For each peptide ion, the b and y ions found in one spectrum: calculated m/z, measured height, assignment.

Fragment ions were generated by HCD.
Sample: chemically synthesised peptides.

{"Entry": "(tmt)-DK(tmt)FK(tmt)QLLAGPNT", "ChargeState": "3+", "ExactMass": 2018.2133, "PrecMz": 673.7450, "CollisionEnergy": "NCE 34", "ions": [[120.0655, 12, "y1+"], [234.1084, 14, "y2+"], [331.1612, 52, "y3+"], [345.1971, 20, "b1+"], [351.7312, 6, "b2++"], [388.1827, 23, "y4+"], [425.2654, 3, "b3++"], [459.2198, 6, "y5+"], [572.3038, 3, "y6+"], [603.8943, 21, "b4++"], [667.9236, 68, "b5++"], [702.4550, 17, "b2+"], [724.4656, 97, "b6++"], [781.0077, 100, "b7++"], [816.5262, 74, "b8++"], [838.0190, 3, "y11++"], [845.0370, 82, "b9++"], [849.5234, 3, "b3+"], [950.5848, 9, "b11++"]]}

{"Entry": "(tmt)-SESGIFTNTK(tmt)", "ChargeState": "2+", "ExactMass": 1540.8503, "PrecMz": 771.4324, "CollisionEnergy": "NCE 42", "ions": [[317.2022, 43, "b1+"], [376.2757, 55, "y1+"], [446.2448, 56, "b2+"], [477.3234, 35, "y2+"], [533.2769, 32, "b3+"], [590.2983, 100, "b4+"], [591.3663, 19, "y3+"], [692.4140, 30, "y4+"], [703.3824, 71, "b5+"], [839.4824, 26, "y5+"], [850.4508, 28, "b6+"], [951.4985, 11, "b7+"], [1009.5880, 4, "y7+"], [1065.5414, 7, "b8+"], [1096.6200, 6, "y8+"], [1166.5891, 3, "b9+"], [1225.6626, 2, "y9+"]]}

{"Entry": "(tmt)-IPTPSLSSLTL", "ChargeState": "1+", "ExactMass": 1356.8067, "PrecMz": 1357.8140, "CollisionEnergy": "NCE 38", "ions": [[233.1496, 4, "y2+"], [343.2543, 100, "b1+"], [440.3070, 10, "b2+"], [541.3547, 21, "b3+"], [725.4395, 7, "b5+"], [817.4666, 4, "y8+"], [838.5236, 3, "b6+"], [925.5556, 3, "b7+"], [1012.5876, 4, "b8+"], [1015.5670, 1, "y10+"], [1125.6716, 1, "b9+"]]}

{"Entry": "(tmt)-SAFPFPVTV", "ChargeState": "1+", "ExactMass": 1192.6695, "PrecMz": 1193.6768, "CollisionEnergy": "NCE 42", "ions": [[219.1339, 10, "y2+"], [317.2022, 65, "b1+"], [388.2393, 100, "b2+"], [415.2551, 3, "y4+"], [535.3077, 56, "b3+"], [632.3605, 4, "b4+"], [779.4290, 4, "b5+"]]}

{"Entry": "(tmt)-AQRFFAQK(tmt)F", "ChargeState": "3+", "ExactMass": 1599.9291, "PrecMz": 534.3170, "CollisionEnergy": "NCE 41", "ions": [[166.0863, 32, "y1+"], [293.1871, 41, "b3++"], [301.2073, 68, "b1+"], [366.7213, 12, "b4++"], [429.2659, 53, "b2+"], [475.7741, 12, "b6++"], [523.3442, 100, "y2+"], [539.8034, 26, "b7++"], [585.3670, 15, "b3+"], [650.8718, 24, "y8++"], [651.4027, 62, "y3+"], [732.4354, 12, "b4+"], [869.5082, 50, "y5+"], [879.5038, 18, "b5+"], [950.5410, 29, "b6+"], [1016.5767, 29, "y6+"], [1078.5995, 38, "b7+"]]}

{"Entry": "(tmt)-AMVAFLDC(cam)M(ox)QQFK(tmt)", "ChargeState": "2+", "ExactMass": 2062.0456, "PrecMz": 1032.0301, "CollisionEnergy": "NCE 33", "ions": [[301.2073, 70, "b1+"], [376.2757, 72, "y1+"], [432.2478, 100, "b2+"], [523.3442, 45, "y2+"], [531.3162, 88, "b3+"], [602.3533, 84, "b4+"], [651.4027, 24, "y3+"], [749.4218, 50, "b5+"], [779.4613, 14, "y4+"], [862.5058, 34, "b6+"], [926.4967, 2, "y5+"], [977.5328, 45, "b7+"], [1086.5273, 9, "y6+"], [1137.5634, 22, "b8+"], [1201.5543, 6, "y7+"], [1314.6383, 4, "y8+"], [1461.7068, 3, "y9+"], [1532.7439, 4, "y10+"], [1540.7159, 2, "b11+"]]}

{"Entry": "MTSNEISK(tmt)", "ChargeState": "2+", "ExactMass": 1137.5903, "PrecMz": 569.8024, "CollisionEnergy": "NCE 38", "ions": [[233.0954, 12, "b2+"], [376.2757, 27, "y1+"], [434.1704, 2, "b4+"], [463.3078, 100, "y2+"], [563.2130, 5, "b5+"], [576.3918, 49, "y3+"], [705.4344, 14, "y4+"], [819.4774, 9, "y5+"], [906.5094, 11, "y6+"], [1007.5571, 2, "y7+"]]}

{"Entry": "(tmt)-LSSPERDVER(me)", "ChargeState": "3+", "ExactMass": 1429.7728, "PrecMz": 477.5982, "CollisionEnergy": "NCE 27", "ions": [[189.1346, 100, "y1+"], [318.1772, 14, "y2+"], [343.2543, 12, "b1+"], [344.6905, 62, "y5++"], [417.2456, 37, "y3+"], [430.2863, 16, "b2+"], [450.2610, 19, "b6++"], [457.7382, 9, "y7++"], [501.2542, 4, "y8++"], [507.7745, 63, "b7++"], [517.3184, 70, "b3+"], [532.2725, 35, "y4+"], [544.7702, 16, "y9++"], [557.3087, 13, "b8++"], [621.8300, 70, "b9++"], [743.4137, 18, "b5+"]]}